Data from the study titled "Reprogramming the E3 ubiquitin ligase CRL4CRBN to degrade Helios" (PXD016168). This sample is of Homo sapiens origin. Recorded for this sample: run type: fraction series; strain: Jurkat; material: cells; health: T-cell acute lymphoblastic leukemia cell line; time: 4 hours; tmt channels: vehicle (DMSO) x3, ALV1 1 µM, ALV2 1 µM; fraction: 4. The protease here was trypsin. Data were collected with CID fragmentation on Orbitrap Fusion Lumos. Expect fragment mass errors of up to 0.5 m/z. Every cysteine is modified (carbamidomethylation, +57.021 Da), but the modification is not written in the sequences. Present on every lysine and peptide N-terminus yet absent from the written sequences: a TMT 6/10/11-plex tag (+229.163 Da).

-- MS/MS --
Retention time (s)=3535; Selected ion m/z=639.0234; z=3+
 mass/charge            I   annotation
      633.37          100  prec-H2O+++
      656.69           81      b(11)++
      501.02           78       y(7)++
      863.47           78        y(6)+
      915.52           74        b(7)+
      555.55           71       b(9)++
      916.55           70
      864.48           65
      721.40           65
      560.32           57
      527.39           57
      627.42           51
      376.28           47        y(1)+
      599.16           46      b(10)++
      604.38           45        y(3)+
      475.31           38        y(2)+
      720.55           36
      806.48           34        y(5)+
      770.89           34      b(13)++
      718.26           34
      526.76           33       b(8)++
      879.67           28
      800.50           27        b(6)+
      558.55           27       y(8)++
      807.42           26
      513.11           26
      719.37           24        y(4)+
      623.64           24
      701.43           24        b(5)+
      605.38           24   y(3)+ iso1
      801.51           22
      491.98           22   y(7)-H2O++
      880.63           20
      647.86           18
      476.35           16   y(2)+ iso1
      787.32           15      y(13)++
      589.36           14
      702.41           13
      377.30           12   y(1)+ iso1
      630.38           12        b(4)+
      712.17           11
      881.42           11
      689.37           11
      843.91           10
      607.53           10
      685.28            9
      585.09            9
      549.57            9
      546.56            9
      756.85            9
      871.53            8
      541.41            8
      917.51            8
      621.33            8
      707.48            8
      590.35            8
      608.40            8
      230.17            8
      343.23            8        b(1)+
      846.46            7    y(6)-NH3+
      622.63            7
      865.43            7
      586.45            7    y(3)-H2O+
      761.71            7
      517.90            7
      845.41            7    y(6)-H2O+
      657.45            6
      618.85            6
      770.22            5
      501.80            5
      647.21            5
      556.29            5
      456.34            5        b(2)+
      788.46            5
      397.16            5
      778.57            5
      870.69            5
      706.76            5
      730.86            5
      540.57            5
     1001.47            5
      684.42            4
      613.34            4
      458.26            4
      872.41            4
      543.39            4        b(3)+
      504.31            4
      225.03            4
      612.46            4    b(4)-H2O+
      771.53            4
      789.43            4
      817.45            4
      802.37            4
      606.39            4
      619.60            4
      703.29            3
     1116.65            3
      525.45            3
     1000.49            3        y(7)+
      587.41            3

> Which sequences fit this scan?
{"LLSSAVDHGSDEVK": "99%"}

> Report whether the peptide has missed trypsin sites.
No site was missed.

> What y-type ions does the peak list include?
y1, y2, y3, y4, y5, y6, y7, y8 and y13.